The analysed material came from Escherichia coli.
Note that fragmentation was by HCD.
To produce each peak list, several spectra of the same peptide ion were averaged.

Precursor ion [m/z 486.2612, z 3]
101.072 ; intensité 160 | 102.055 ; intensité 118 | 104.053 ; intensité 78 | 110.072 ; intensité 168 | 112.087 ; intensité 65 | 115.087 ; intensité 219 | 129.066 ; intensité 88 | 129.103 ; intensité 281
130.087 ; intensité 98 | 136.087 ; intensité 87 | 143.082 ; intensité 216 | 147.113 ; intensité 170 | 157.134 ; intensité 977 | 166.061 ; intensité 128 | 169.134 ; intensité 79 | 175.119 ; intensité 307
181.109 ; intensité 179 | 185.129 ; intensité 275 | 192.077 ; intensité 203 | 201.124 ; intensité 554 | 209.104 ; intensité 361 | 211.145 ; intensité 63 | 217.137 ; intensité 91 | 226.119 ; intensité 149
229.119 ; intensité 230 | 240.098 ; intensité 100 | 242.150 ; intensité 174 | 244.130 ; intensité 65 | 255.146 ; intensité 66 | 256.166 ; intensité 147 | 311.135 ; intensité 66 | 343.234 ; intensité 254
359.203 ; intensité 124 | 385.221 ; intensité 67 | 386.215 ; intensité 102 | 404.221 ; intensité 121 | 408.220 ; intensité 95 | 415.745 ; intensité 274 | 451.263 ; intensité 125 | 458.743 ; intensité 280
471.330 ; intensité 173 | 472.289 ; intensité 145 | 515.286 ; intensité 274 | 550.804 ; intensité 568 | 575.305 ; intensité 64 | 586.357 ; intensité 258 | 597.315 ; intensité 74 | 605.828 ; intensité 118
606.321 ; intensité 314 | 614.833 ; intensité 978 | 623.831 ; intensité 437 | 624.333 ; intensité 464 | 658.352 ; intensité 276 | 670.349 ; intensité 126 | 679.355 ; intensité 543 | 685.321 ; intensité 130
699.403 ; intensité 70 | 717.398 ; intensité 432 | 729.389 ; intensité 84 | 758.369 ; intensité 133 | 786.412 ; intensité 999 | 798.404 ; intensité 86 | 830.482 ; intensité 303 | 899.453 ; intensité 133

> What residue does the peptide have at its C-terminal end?
Arginine [R].

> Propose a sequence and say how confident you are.
1) VEQALTLC[+57.0215]RPNR (99%)

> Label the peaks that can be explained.
614.833 y10++ | 550.804 y9++ | 201.124 a2 | 679.355 y11++ | 624.333 b6-H2O | 606.321 y10-NH3++ | 175.119 y1 | 458.743 y7++ | 515.286 y8++ | 229.119 b2 | 101.072 Q immonium | 899.453 y7-NH3 | 685.321 y5-NH3 | 670.349 y11-H2O++ | 102.055 E immonium | 605.828 y10-H2O++ | 386.215 y3 | 408.220 y6++ | 798.404 y6-NH3 | 112.087 R-NH3 immonium